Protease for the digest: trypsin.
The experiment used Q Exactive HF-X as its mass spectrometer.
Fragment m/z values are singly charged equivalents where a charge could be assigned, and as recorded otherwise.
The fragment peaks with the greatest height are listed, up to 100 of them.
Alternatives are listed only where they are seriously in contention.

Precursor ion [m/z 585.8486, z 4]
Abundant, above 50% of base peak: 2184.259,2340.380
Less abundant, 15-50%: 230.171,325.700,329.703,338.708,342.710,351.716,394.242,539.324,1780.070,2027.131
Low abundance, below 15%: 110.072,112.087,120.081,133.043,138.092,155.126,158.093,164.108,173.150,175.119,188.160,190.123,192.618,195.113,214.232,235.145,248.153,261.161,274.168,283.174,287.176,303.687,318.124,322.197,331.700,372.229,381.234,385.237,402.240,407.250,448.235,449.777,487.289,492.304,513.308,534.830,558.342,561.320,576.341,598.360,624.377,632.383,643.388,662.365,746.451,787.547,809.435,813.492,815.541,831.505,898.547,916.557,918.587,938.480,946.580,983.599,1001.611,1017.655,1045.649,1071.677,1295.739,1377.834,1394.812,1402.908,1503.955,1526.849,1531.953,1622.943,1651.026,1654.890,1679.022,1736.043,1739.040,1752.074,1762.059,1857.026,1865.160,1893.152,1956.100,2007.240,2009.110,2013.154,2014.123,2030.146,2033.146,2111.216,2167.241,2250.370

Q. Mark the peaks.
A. 175.119: y1 +R, 448.235: y3 +LC(cam), 561.320: y4 +L, 662.365: y5 +T, 809.435: y6 +F, 938.480: y7 +E, 1295.739: y8 +K(tmt), 1394.812: y9 +V, 1654.890: y11 +EM, 815.541: b3 +(tmt)-VK(tmt)E, 946.580: b4 +M, 1045.649: b5 +V, 1402.908: b6 +K(tmt), 1531.953: b7 +E, 1679.022: b8 +F, 1780.070: b9 +T, 1893.152: b10 +L, 158.093: y1-NH3, 318.124: y2-NH3, 831.505: b8-NH3^2, 1762.059: b9-H2O, 787.547: a3, 918.587: a4, 1017.655: a5, 1503.955: a7, 1651.026: a8, 1752.074: a9, 1865.160: a10, 2340.380: precursor, 112.087: immonium R-NH3, 120.081: immonium F, 133.043: immonium C(cam), 230.171: cleaved tag

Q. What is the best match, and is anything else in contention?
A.
* (tmt)-VK(tmt)EMVK(tmt)EFTLLC(cam)R: 0.99